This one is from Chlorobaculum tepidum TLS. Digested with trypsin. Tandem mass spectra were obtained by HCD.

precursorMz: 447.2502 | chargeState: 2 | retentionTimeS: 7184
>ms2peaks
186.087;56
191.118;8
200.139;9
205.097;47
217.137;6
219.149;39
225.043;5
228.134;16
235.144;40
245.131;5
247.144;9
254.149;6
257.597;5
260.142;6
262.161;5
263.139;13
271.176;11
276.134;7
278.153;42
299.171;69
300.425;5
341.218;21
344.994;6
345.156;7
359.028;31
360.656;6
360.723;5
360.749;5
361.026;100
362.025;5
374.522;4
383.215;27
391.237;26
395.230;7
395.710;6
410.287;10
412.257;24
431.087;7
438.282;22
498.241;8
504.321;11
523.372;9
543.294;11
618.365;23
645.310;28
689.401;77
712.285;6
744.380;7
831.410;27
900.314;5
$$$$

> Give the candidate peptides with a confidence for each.
GFANILMK
Assignment confidence: near certain

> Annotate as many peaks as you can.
{"205.10": "b2", "260.14": "y2-H2O", "276.13": "b3", "278.15": "y2", "299.17": "ANI internal", "341.22": "NIL internal", "391.24": "y3", "412.26": "ANIL internal", "504.32": "y4", "618.37": "y5", "689.40": "y6"}
Likely interfering peptide: FVYVSVFDAHR, charge 3, m/z 447.23; its peaks: b2 247.14, y3 383.22, y4 498.24, y5 645.31, y6 744.38, y7 831.41